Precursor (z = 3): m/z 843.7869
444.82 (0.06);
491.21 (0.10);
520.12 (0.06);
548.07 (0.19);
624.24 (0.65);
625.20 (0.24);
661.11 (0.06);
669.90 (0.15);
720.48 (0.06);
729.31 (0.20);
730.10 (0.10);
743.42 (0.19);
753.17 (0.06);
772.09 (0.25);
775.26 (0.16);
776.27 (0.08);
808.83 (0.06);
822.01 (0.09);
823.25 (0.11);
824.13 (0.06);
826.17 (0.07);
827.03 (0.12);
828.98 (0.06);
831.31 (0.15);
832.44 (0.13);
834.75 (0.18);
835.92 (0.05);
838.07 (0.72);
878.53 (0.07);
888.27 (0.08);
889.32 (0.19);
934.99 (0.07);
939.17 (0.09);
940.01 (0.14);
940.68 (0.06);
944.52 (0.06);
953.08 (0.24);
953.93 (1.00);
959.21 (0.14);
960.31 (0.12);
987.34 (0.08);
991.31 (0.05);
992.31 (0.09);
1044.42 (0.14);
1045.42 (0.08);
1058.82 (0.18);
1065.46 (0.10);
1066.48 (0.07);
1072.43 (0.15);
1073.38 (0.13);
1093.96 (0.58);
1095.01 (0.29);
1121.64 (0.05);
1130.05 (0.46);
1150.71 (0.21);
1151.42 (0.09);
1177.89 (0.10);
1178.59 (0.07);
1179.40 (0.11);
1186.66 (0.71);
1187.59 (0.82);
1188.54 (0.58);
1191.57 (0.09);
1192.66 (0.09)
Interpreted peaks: none made
Leading candidate: not identified
Neutral mass: 2528.339 Da

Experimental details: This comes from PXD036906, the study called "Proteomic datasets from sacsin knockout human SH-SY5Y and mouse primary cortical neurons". Organism: Mus musculus. Peptides were generated by digestion with trypsin. Fragmentation | CID. The fragment scans are low resolution (about ±0.5 m/z).